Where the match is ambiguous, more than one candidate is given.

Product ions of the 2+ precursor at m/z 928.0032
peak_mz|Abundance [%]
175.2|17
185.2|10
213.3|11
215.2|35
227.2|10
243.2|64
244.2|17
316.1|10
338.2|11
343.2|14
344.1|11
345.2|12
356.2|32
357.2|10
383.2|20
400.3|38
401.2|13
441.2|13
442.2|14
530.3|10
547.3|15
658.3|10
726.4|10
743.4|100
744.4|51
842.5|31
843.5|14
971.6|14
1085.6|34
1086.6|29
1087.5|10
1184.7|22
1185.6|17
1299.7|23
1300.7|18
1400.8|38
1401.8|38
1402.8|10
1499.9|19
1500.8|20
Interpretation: ELIVTDVNEVPVFPQR (prob. 0.99)
Modifications: none; Chemical formula: C84H135N21O26; Intensity explained: 83%; Bond coverage: 12 of 15; Species: Mus musculus; Observed mass: 1853.992 Da; Order not fixed by the main ion series: E1-L2, P11-V12, P14-Q15
Peaks accounted for:
- 175.2: y1
- 400.3: y3
- 547.3: y4
- 743.4: y6
- 842.5: y7
- 971.6: y8
- 1085.6: y9
- 1184.7: y10
- 1299.7: y11
- 1400.8: y12
- 1499.9: y13
- 243.2: b2
- 356.2: b3
- 383.2: y3-NH3
- 530.3: y4-NH3
- 726.4: y6-NH3
- 338.2: b3-H2O
- 215.2: a2
- 357.2: b3 iso1
- 401.2: y3 iso1
- 744.4: y6 iso1
- 843.5: y7 iso1
- 1086.6: y9 iso1
- 1185.6: y10 iso1
- 1300.7: y11 iso1
- 1401.8: y12 iso1
- 1500.8: y13 iso1

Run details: The sample derives from Mus musculus. The proteins were cleaved with trypsin. Instrument = Orbitrap Fusion Lumos; fragmentation = HCD. Fragments were measured at unit resolution, so match them within 0.5 m/z.